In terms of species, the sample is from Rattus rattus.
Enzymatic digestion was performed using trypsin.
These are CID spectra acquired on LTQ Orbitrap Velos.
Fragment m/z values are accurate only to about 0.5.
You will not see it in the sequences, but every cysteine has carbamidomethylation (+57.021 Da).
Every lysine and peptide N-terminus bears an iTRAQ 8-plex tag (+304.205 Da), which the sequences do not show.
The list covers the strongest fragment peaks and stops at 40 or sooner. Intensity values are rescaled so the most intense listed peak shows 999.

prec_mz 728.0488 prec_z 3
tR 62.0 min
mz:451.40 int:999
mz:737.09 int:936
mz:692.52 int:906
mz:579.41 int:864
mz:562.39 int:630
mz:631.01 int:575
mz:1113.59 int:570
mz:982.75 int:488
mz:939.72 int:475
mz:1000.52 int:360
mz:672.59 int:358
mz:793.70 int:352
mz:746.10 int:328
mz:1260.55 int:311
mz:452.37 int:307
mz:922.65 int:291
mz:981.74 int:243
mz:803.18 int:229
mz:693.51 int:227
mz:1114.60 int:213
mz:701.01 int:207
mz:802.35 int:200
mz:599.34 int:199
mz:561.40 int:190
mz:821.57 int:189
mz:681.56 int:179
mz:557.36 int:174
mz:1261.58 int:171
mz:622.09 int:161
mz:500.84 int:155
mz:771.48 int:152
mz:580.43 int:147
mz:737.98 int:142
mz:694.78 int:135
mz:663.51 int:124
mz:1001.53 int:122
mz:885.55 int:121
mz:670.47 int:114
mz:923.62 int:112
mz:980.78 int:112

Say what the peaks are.
451.40 [y1] | 579.41 [y2] | 692.52 [y3] | 821.57 [y4] | 922.65 [y5] | 599.34 [b2] | 670.47 [b3] | 771.48 [b4] | 885.55 [b5] | 1000.52 [b6] | 500.84 [b6++] | 1113.59 [b7] | 557.36 [b7++] | 1260.55 [b8] | 631.01 [b8++] | 681.56 [b9++] | 746.10 [b10++] | 802.35 [b11++] | 561.40 [y2-H2O] | 562.39 [y2-NH3] | 622.09 [b8-H2O++] | 672.59 [b9-H2O++] | 737.09 [b10-H2O++] | 793.70 [b11-H2O++] | 580.43 [y2 M+1] | 693.51 [y3 M+1] | 923.62 [y5 M+1] | 1001.53 [b6 M+1] | 1114.60 [b7 M+1] | 1261.58 [b8 M+1]

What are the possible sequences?
  FM(+15.99)ATNDLM(+15.99)TELQK [0.99]

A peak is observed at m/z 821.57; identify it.
mz=821.57; ion=y4; description=the last 4 residues (ELQK), charge 1+